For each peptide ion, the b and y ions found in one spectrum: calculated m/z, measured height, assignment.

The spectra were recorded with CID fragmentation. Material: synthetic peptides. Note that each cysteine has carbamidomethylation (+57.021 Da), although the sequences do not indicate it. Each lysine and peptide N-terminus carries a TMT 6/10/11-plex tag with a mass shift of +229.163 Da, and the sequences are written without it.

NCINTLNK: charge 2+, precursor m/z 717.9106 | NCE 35
* 376.276 | 100 y1
* 818.493 | 82 y5
* 504.244 | 70 b2
* 490.319 | 67 y2
* 945.503 | 64 b6
* 1059.545 | 55 b7
* 704.450 | 52 y4
* 603.403 | 45 y3
* 617.328 | 39 b3
* 731.371 | 39 b4
* 931.577 | 39 y6
* 832.418 | 33 b5
* 344.213 | 30 b1
* 1091.608 | 24 y7
* 546.308 | 6 y7(2+)
* 466.292 | 3 y6(2+)

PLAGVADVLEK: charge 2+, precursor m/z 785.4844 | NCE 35
* 853.498 | 100 b7
* 717.471 | 89 y4
* 1059.625 | 71 y8
* 903.535 | 56 y6
* 511.344 | 46 b3
* 440.307 | 45 b2
* 667.434 | 45 b5
* 1130.662 | 37 y9
* 376.276 | 34 y1
* 568.366 | 34 b4
* 618.402 | 31 y3
* 1194.693 | 30 b10
* 832.498 | 27 y5
* 738.471 | 24 b6
* 505.318 | 23 y2
* 952.567 | 22 b8
* 1065.651 | 18 b9
* 1002.603 | 13 y7
* 1243.746 | 6 y10

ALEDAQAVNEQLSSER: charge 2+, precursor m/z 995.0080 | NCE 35
* 658.361 | 100 b4
* 1331.655 | 90 y12
* 962.454 | 86 y8
* 928.494 | 29 b7
* 857.457 | 28 b6
* 1027.562 | 25 b8
* 1132.559 | 25 y10
* 1446.682 | 23 y13
* 543.334 | 19 b3
* 719.368 | 18 y6
* 1061.522 | 17 y9
* 729.398 | 14 b5
* 1270.648 | 14 b10
* 1260.618 | 13 y11
* 1575.724 | 13 y14
* 1688.809 | 13 y15
* 414.291 | 11 b2
* 1814.897 | 11 b15
* 301.207 | 8 b1
* 1141.605 | 8 b9
* 1511.790 | 8 b12
* 848.411 | 7 y7
* 1398.706 | 7 b11
* 478.226 | 6 y4
* 591.310 | 5 y5
* 1598.822 | 3 b13
* 391.194 | 2 y3

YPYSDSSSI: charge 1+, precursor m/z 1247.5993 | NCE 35
* 855.373 | 100 y8
* 1116.505 | 17 b8
* 1029.473 | 16 b7
* 942.441 | 12 b6
* 393.198 | 11 y4
* 653.350 | 8 b3
* 740.382 | 7 b4
* 758.320 | 2 y7
* 490.286 | 1 b2
* 595.257 | 1 y6